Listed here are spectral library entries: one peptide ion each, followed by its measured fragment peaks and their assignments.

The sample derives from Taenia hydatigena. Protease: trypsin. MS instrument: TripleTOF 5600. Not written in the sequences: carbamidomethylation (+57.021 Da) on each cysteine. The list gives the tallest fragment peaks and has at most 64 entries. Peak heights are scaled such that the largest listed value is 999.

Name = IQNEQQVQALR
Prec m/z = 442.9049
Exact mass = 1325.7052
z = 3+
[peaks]
101.073 ... 191
110.077 ... 215
120.084 ... 96
136.079 ... 215
175.117 ... 120 "y1"
242.149 ... 150 "b2"
243.146 ... 96
244.101 ... 96
267.112 ... 174
271.165 ... 180
288.207 ... 239 "y2"
294.140 ... 132
353.177 ... 119
356.199 ... 150 "b3"
359.242 ... 239 "y3"
360.240 ... 119
371.175 ... 174
391.198 ... 120
395.184 ... 215
404.197 ... 126
407.189 ... 119
420.716 ... 191
426.237 ... 126
427.246 ... 120
430.560 ... 144
436.242 ... 119
436.552 ... 263
436.912 ... 143 "p-H2O+++"
448.226 ... 126
463.198 ... 119
470.278 ... 221 "y4-NH3"
485.285 ... 143
487.297 ... 999 "y4"
487.319 ... 143
495.230 ... 153
502.247 ... 102
535.231 ... 150
545.272 ... 143
555.809 ... 96
564.799 ... 167
565.279 ... 144
577.804 ... 150
586.360 ... 766 "y5"
590.313 ... 108
603.321 ... 119
607.283 ... 97
611.276 ... 119
613.296 ... 215 "b5"
659.352 ... 96
697.388 ... 174 "y6-NH3"
707.279 ... 144
714.417 ... 120 "y6"
716.395 ... 222
724.326 ... 143 "b6-NH3"
741.350 ... 263 "b6"
884.427 ... 276
975.556 ... 317
1009.535 ... 240
1015.539 ... 126
1033.537 ... 119
1111.563 ... 174
1121.514 ... 102
1197.619 ... 359
1221.547 ... 406
ID confidence: 0.90

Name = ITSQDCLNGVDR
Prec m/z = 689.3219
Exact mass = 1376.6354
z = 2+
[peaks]
142.128 ... 107
175.118 ... 227 "y1"
187.146 ... 199 "a2"
197.130 ... 78 "b2-H2O"
215.139 ... 263 "b2"
215.152 ... 57
216.099 ... 241 "SQ internal"
244.095 ... 100 "QD internal"
273.124 ... 57 "y2-NH3"
284.163 ... 100 "b3-H2O"
290.150 ... 141 "y2"
296.090 ... 57
302.174 ... 57 "b3"
313.122 ... 64
331.125 ... 135 "SQD internal"
387.098 ... 86
389.213 ... 122 "y3"
412.226 ... 52 "b4-H2O"
414.164 ... 52
446.240 ... 503 "y4"
512.241 ... 52
543.255 ... 192 "y5-NH3"
545.269 ... 78
560.279 ... 589 "y5"
571.252 ... 57
572.278 ... 64
573.272 ... 64
573.751 ... 93 "y10-NH3++"
604.248 ... 59
656.343 ... 86 "y6-NH3"
671.313 ... 141
673.352 ... 348
673.372 ... 284 "y6"
705.289 ... 61 "b6"
816.370 ... 93 "y7-NH3"
833.391 ... 892 "y7"
834.377 ... 78
916.438 ... 54
931.409 ... 159 "y8-NH3"
948.372 ... 115
948.414 ... 999 "y8"
948.432 ... 197
948.444 ... 292
949.395 ... 129
1058.462 ... 128 "y9-H2O"
1059.418 ... 57
1059.466 ... 177 "y9-NH3"
1076.468 ... 215 "y9"
1128.490 ... 82
1146.508 ... 107
1163.467 ... 166
1163.500 ... 778
1163.514 ... 644 "y10"
1163.530 ... 623
1163.573 ... 93
1228.548 ... 80
1246.552 ... 99 "y11-H2O"
1247.543 ... 100 "y11-NH3"
1264.514 ... 91
1264.553 ... 206 "y11"
1264.565 ... 220
1297.591 ... 102
1359.612 ... 207
1377.645 ... 843 "p"
ID confidence: 0.99